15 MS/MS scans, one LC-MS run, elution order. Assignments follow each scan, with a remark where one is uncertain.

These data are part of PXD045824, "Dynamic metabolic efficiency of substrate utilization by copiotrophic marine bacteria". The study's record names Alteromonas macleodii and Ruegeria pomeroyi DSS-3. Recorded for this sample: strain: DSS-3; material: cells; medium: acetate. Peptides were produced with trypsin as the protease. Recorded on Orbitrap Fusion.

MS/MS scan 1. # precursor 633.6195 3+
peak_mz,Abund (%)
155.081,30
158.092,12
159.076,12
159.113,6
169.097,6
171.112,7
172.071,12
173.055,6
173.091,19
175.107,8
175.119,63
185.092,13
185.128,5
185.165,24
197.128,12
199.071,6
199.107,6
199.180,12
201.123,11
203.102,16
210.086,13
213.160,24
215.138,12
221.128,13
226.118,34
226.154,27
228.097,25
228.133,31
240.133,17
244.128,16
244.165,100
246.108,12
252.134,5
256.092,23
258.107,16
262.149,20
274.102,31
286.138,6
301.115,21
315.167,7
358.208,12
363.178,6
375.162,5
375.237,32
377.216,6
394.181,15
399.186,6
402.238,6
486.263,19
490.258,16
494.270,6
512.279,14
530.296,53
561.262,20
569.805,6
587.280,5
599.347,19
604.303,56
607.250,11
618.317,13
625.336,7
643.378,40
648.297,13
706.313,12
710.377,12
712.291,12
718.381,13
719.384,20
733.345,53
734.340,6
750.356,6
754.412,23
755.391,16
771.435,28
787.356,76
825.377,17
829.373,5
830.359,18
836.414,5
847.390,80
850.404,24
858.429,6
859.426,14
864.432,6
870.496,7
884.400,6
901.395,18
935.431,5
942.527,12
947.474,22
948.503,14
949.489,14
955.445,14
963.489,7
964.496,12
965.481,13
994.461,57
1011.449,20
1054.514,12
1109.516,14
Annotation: nothing assigned
Assignment: unassigned
A peptide near this m/z would explain some peaks: DGTFNENDLSR, 2+, precursor 634.28. Ions: 173.06 = b2 | 175.12 = y1 | 262.15 = y2 | 274.10 = b3 | 375.24 = y3 | 604.30 = y5 | 733.35 = y6 | 847.39 = y7 | 994.46 = y8

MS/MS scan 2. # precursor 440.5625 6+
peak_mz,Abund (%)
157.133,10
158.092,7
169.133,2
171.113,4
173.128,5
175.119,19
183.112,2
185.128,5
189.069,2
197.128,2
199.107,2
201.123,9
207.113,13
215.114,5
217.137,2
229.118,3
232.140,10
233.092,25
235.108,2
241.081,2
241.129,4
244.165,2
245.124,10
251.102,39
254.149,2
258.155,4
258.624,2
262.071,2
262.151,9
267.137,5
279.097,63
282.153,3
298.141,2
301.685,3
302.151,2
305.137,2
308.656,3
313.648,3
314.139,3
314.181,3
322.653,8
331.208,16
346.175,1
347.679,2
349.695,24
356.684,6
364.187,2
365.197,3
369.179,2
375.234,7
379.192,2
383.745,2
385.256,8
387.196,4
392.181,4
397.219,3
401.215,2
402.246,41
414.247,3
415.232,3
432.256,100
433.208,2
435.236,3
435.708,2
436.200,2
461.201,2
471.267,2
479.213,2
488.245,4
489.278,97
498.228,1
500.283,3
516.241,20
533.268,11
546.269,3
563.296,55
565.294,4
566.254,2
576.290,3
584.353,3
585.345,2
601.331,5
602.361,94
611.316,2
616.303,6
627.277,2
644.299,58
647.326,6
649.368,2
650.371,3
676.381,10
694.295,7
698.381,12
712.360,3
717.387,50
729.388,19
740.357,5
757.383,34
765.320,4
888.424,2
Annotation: nothing assigned
Assignment: no reliable match

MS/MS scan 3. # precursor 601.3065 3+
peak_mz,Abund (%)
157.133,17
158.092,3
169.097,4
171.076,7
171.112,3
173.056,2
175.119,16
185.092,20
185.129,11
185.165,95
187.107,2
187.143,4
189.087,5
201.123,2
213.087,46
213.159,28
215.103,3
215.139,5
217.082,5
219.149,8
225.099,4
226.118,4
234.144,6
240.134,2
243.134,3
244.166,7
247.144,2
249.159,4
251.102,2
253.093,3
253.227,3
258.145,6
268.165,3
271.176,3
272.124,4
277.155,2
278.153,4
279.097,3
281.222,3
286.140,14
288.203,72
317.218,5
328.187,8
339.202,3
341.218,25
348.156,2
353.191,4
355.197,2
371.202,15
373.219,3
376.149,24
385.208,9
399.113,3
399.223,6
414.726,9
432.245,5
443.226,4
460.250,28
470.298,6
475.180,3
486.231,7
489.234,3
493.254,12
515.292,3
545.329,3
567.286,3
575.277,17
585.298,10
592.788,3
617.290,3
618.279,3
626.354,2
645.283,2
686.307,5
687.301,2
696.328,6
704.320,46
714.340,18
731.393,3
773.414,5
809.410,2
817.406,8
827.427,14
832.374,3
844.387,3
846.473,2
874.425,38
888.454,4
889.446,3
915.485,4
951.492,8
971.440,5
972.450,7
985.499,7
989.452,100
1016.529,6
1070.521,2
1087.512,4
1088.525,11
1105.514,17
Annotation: nothing assigned
Assignment: none found
A peptide near this m/z would explain some peaks: LVDGIEDGDLR, 2+, precursor 601.31. Ions: 175.12 = y1 | 213.16 = b2 | 288.20 = y2 | 328.19 = b3 | 385.21 = b4 | 460.25 = y4 | 575.28 = y5 | 704.32 = y6 | 817.41 = y7 | 874.43 = y8 | 989.45 = y9 | 1088.53 = y10

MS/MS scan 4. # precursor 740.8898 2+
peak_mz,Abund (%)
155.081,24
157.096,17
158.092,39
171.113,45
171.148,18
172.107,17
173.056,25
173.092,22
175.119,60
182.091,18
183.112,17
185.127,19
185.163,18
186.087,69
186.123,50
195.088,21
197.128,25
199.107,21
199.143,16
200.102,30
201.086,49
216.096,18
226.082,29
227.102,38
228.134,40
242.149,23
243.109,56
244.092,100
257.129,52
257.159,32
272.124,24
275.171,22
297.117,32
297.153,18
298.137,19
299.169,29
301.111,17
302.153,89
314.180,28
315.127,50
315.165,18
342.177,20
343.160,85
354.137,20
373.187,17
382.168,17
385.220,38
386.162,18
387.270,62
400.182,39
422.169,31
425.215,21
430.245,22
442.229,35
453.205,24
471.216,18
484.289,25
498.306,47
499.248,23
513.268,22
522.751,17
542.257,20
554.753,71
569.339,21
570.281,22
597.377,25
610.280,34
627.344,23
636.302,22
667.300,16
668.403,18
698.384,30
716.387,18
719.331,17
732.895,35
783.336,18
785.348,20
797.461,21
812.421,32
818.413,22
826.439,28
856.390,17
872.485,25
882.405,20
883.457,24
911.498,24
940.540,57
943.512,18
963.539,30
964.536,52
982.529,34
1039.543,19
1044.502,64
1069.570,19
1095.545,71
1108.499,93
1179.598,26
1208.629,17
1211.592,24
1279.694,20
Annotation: nothing assigned
Assignment: unidentified
A peptide near this m/z would explain some peaks: GLMAPEVM[+15.9949]TLC[+57.0215]DK, 2+, precursor 740.85. Ions: 171.11 = b2 | 302.15 = b3 | 422.17 = y3 | 636.30 = y5 | 783.34 = y6 | 882.41 = y7 | 1108.50 = y9

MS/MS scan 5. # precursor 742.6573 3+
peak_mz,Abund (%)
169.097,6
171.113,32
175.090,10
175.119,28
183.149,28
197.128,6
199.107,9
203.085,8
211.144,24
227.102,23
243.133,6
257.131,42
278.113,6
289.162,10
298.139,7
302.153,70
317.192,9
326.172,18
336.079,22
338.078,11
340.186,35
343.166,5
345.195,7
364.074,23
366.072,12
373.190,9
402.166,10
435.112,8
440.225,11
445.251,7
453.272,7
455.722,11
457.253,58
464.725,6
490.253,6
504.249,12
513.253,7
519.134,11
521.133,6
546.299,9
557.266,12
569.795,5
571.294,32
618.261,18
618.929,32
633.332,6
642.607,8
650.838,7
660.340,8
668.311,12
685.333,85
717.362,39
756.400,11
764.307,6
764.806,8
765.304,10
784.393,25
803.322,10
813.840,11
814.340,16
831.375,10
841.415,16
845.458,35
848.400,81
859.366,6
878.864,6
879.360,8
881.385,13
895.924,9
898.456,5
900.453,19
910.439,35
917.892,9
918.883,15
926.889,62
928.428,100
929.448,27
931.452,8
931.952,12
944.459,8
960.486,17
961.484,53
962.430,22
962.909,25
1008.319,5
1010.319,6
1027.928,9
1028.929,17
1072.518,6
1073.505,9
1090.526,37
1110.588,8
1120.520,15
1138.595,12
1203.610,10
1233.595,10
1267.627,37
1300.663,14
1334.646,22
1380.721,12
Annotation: nothing assigned
Assignment: no reliable match

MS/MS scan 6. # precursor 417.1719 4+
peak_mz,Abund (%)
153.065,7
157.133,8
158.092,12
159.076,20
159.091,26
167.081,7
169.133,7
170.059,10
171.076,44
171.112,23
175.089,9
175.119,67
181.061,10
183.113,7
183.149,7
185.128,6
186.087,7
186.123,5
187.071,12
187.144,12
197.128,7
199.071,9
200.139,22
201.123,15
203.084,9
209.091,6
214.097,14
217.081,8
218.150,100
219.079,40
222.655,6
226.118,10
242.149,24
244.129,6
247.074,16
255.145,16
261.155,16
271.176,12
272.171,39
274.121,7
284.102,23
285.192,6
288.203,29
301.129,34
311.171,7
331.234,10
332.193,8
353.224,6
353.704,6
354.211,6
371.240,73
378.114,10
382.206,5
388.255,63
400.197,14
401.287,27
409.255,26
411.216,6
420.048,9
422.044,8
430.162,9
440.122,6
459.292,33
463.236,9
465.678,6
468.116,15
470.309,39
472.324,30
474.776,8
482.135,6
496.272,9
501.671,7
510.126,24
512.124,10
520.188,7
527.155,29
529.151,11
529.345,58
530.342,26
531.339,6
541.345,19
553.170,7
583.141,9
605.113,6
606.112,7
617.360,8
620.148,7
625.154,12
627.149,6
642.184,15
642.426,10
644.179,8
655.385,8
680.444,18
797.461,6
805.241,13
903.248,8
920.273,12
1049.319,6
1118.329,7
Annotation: nothing assigned
Assignment: none found

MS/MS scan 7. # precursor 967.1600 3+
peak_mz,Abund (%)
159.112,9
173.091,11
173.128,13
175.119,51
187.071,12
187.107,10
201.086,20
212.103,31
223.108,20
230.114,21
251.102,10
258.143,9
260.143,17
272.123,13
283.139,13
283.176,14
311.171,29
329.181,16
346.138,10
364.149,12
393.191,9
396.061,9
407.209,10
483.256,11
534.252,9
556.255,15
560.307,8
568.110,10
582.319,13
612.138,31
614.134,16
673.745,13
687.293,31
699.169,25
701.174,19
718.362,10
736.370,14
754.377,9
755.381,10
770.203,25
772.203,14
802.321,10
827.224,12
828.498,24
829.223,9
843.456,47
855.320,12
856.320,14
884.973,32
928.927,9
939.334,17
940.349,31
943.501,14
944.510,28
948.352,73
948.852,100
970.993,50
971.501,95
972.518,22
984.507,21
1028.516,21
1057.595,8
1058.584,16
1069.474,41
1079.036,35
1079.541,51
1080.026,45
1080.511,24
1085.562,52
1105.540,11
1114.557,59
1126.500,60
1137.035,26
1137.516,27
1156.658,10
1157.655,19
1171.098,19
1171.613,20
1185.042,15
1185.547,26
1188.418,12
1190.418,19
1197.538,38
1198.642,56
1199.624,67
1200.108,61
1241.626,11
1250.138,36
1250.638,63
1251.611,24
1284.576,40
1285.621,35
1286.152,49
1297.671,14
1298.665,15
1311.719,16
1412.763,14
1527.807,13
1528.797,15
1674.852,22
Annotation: nothing assigned
Assignment: no reliable match

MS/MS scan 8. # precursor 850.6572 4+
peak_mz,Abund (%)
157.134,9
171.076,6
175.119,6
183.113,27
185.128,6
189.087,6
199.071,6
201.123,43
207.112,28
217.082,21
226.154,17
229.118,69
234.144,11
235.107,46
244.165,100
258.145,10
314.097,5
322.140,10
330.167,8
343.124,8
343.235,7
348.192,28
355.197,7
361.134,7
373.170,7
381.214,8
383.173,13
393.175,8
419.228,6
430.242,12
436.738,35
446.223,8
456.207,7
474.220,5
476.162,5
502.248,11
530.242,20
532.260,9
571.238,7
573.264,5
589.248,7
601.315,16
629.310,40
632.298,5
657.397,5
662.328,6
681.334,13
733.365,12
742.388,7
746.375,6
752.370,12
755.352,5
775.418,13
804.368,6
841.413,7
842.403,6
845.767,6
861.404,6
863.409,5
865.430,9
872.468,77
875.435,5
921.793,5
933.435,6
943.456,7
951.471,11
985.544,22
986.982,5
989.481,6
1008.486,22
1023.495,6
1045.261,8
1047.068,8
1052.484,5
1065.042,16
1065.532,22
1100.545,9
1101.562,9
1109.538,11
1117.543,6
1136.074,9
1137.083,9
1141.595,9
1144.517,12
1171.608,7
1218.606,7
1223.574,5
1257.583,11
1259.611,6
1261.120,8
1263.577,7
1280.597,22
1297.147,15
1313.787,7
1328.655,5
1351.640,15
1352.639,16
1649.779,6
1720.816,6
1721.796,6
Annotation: nothing assigned
Assignment: not identified
A peptide near this m/z would explain some peaks: SFLAGNTGAQAGGWFSK, 2+, precursor 849.91. Ions: 234.14 = y2 | 235.11 = b2 | 348.19 = b3 | 381.21 = y3 | 419.23 = b4 | 681.33 = y6 | 752.37 = y7 | 951.47 = y9 | 1008.49 = y10 | 1109.54 = y11 | 1223.57 = y12 | 1280.60 = y13 | 1351.64 = y14

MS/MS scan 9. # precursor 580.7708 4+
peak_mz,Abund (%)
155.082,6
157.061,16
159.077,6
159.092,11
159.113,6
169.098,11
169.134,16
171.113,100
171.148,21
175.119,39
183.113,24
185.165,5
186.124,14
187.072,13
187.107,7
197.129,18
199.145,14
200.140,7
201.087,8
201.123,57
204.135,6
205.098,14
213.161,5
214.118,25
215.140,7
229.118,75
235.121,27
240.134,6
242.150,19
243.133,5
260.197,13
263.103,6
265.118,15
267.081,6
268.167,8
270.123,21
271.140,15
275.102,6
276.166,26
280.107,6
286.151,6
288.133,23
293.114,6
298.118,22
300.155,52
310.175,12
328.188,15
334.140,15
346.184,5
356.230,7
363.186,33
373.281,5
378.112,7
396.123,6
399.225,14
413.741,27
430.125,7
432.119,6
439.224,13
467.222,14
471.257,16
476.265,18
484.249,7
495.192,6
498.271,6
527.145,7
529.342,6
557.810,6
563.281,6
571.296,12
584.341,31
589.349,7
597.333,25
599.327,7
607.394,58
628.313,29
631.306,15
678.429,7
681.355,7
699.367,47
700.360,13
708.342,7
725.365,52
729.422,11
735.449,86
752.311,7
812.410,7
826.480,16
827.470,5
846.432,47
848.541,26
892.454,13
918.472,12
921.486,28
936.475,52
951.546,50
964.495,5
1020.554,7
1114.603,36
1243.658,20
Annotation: nothing assigned
Assignment: not identified

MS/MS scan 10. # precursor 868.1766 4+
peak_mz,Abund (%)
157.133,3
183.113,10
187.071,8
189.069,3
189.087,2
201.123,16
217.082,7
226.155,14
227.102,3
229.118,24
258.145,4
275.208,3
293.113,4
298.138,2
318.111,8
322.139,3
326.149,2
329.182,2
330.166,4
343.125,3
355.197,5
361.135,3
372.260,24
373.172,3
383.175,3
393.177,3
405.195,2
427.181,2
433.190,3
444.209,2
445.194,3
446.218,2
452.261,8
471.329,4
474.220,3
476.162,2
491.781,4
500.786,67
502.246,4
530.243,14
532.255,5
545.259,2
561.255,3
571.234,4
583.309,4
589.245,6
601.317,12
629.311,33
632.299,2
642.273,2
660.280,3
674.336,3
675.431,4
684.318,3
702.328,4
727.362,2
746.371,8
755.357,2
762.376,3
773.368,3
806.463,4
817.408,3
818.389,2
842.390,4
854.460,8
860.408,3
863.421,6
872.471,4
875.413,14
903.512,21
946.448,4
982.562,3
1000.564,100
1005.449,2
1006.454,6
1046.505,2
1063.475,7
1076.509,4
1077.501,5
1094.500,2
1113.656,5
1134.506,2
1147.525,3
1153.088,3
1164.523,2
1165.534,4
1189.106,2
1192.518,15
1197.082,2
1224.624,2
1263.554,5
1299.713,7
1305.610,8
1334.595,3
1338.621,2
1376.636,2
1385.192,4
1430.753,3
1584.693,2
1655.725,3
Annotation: nothing assigned
Assignment: unassigned

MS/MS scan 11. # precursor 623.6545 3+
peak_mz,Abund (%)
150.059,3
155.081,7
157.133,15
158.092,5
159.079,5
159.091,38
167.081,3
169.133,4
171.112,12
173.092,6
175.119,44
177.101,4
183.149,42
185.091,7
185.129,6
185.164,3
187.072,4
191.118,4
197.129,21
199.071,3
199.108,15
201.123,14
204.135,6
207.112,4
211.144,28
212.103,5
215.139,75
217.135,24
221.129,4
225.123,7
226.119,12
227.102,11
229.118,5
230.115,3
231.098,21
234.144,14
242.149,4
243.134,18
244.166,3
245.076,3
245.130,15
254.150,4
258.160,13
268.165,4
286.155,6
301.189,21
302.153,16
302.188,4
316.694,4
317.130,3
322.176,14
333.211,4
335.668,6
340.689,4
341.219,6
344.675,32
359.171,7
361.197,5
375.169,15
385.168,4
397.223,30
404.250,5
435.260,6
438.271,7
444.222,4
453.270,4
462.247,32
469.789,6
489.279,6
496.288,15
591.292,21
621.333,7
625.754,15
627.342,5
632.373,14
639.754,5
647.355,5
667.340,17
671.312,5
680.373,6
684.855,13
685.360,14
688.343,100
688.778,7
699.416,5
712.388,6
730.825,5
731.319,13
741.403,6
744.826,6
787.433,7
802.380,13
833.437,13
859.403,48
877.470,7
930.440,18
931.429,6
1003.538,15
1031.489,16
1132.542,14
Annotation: nothing assigned
Assignment: no reliable match
A peptide near this m/z would explain some peaks: ELPLWVTTAGNPETWR, 3+, precursor 623.99. Ions: 175.12 = y1 | 243.13 = b2 | 361.20 = y2 | 453.27 = b4 | 462.25 = y3 | 591.29 = y4 | 688.34 = y5 | 802.38 = y6 | 859.40 = y7 | 930.44 = y8 | 1031.49 = y9 | 1132.54 = y10

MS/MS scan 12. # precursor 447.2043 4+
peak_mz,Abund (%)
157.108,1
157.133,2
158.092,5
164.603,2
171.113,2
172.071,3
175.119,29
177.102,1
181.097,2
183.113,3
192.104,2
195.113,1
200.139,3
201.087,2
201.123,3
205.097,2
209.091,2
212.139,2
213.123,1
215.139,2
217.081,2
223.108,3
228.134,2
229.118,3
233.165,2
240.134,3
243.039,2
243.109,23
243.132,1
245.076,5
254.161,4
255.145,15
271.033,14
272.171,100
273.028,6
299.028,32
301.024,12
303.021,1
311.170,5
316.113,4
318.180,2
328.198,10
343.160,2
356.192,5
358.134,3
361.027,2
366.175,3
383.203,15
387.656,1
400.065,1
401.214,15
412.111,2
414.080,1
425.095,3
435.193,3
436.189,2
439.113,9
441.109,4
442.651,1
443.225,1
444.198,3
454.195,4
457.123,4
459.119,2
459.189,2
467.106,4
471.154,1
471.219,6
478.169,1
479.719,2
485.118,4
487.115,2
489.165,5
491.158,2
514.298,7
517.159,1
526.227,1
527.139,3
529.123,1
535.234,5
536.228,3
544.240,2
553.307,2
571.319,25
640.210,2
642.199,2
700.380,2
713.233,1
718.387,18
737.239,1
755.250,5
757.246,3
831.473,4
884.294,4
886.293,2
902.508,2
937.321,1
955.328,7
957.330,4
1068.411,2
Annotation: nothing assigned
Assignment: none found

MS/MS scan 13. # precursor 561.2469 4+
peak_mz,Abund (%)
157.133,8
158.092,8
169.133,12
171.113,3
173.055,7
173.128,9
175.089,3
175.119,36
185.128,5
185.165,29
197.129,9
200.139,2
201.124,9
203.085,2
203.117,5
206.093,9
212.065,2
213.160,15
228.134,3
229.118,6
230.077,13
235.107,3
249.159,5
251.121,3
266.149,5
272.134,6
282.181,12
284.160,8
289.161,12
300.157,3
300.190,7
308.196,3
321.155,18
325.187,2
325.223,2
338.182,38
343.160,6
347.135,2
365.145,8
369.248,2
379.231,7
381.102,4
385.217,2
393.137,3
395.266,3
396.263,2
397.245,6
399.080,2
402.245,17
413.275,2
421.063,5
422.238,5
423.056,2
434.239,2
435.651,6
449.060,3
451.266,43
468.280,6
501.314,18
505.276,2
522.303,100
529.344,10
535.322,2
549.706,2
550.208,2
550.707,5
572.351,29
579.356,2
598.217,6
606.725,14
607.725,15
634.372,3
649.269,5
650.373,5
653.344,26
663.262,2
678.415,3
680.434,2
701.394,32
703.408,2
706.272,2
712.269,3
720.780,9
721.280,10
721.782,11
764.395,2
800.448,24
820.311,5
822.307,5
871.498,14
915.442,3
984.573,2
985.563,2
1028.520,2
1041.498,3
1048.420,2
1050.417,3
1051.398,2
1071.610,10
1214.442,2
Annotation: nothing assigned
Assignment: not identified
A peptide near this m/z would explain some peaks: LVSIPVSLAVEAVLNR, 3+, precursor 560.67. Ions: 175.12 = y1 | 213.16 = b2 | 289.16 = y2 | 300.19 = b3 | 402.25 = y3 | 413.28 = b4 | 501.31 = y4 | 572.35 = y5 | 701.39 = y6 | 871.50 = y8 | 1071.61 = y10

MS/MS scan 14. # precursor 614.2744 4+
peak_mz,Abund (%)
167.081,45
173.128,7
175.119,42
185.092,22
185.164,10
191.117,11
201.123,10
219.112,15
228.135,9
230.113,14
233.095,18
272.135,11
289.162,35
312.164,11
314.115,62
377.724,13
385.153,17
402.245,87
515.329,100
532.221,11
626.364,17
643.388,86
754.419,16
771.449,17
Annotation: nothing assigned
Assignment: unknown

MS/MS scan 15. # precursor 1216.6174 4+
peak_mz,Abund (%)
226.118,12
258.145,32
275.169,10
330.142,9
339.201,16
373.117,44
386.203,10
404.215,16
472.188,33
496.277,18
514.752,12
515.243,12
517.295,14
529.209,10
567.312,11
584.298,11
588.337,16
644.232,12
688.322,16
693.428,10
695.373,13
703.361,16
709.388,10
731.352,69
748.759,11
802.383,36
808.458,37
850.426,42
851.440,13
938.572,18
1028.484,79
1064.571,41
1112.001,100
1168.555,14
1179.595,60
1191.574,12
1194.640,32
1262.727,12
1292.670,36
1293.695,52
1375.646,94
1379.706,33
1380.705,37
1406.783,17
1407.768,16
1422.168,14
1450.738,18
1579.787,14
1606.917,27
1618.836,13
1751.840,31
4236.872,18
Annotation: 275.17 = y3 +AGK | 404.22 = y4 +E | 258.15 = y3-NH3 | 386.20 = y4-H2O
Assignment: LSPASVHTLELQGGPM[+15.9949]STEEVAEFERNPNIEAIIHVRYLDEAGK (outside chance, 35%); something unlisted (favoured, 65%)